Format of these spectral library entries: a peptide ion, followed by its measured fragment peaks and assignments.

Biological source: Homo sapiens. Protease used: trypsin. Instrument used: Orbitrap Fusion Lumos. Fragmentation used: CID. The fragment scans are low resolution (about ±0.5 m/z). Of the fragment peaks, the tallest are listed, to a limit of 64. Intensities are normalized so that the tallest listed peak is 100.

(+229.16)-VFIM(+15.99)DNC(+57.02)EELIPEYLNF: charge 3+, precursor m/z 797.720
280.08/3 = y2
329.26/4 = b1
390.18/3
419.10/3
476.30/3 = b2
483.27/2
503.28/4
563.26/10 = b7^2
563.91/6
573.53/3
582.47/8
589.41/10 = b3
590.42/5 = b3 M+1
617.32/7
618.32/8
619.55/5
627.97/15 = b8^2
648.29/2
667.15/3
674.92/3
683.76/15 = b9-H2O^2 or b9-NH3^2
684.50/8
692.49/78 = b9^2
693.35/8
717.54/2
726.13/2
731.50/2
736.46/8 = b4
737.38/4 = b4 M+1
740.22/7
740.90/5
749.06/44 = b10^2
749.83/3
765.34/7 = y6-NH3
778.28/2
779.49/2
782.38/100 = y6
783.37/46 = y6 M+1
784.37/6
786.29/4
805.60/46 = b11^2
806.51/6
815.25/2
851.55/3 = b5
852.51/2
895.48/21 = y7
896.48/11 = y7 M+1
908.27/2
965.49/9 = b6
966.49/5 = b6 M+1
1000.17/6 = b14^2
1008.59/5 = y8
1009.56/4
1055.32/2
1056.68/6 = b15^2
1114.64/2
1125.52/9 = b7
1126.56/5 = b7 M+1
1137.63/3 = y9
1383.61/5 = b9
1384.62/3 = b9 M+1
1496.65/2 = b10
1609.81/9 = b11
1610.85/9 = b11 M+1
Chance of being right: 99%

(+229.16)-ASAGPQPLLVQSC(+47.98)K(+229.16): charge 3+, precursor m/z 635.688
315.32/9
371.28/4
373.24/7
376.37/21 = y1
401.14/6
412.23/5
419.55/15
446.91/7
450.85/12
456.37/8
459.18/6 = b3
476.27/44 = b8^2
477.85/8 = y6^2
505.15/6
516.37/11 = b4
524.64/7
527.30/13 = y2
532.80/84 = b9^2
533.43/21
557.63/5
571.83/13
573.85/7
574.88/7
582.41/100 = b10^2
583.14/20 = y8^2
601.65/5
614.27/32 = y3
616.36/10
629.69/11 = prec-H2O^3
646.25/6
680.28/5
683.71/8
690.13/12 = b12^2
696.09/6
700.10/5
700.98/17
724.18/11 = y11^2
725.36/13 = y4-NH3
730.05/5
740.22/7
741.42/48 = b6
742.39/20 = y4
745.34/14
756.84/5
763.39/21
765.46/15 = b13^2
766.48/5
790.41/7
813.55/5
814.54/22
823.44/5 = y5-H2O
824.38/6
841.43/32 = y5
855.51/4
892.49/10
900.50/7
927.51/5
928.44/5
951.54/11 = b8
954.56/12 = y6
1005.57/22
1064.60/7 = b9
1113.51/6
1164.67/9 = y8
Chance of being right: 90%